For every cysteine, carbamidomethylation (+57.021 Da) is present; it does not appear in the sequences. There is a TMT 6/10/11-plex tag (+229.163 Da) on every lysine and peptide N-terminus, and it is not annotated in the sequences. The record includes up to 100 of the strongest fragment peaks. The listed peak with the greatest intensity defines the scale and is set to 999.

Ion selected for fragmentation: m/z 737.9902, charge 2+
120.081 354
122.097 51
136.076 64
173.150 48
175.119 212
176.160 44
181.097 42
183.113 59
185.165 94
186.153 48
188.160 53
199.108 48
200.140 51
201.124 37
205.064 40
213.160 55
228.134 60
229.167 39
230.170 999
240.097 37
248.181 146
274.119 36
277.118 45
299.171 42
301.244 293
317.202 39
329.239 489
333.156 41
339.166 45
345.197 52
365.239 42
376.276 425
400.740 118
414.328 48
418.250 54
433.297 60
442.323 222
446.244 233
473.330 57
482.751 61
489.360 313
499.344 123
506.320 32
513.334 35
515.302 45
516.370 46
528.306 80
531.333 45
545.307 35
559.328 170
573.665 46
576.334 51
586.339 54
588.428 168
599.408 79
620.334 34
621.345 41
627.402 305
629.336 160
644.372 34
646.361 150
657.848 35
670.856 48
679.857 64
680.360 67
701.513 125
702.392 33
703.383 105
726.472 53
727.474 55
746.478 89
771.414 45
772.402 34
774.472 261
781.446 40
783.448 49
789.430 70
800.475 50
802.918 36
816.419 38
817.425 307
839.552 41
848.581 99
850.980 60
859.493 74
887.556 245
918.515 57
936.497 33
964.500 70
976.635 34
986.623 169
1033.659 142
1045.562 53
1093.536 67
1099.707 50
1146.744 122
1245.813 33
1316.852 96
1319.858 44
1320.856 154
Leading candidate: VLGQFLVLK
Chance of being right: 0.99
Next best: none close
Molecular formula: C66[13C]8H125N13[15N]2O15 | Calculated monoisotopic mass: 1473.9689 Da | Backbone bonds with an ion: 8 of 8 | Protein: Barrier-to-autointegration factor (BANF1, O75531) | Neutral mass: 1473.966 Da | Order taken from the database: none
Assignments: 120.08 (immonium F), 230.17 (intact tag), 299.17 (int LGQ), 301.24 (a1), 329.24 (b1), 333.16 (int GQF), 376.28 (y1), 414.33 (a2), 442.32 (b2), 489.36 (y2), 499.34 (b3), 588.43 (y3), 599.41 (a4), 627.40 (b4), 701.51 (y4), 746.48 (a5), 774.47 (b5), 848.58 (y5), 887.56 (b6), 976.64 (y6), 986.62 (b7), 1033.66 (y7), 1099.71 (b8), 1146.74 (y8)

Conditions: Sample origin: Homo sapiens. Recorded for this sample: material: lung tissue; clinical group: never-smoker lung adenocarcinoma without EGFR or ALK alteration; extract: tryptic peptides, high-pH reversed-phase fraction, global proteome; fraction: 12. Protease: trypsin. Instrument used: Q Exactive. Fragmentation used: HCD.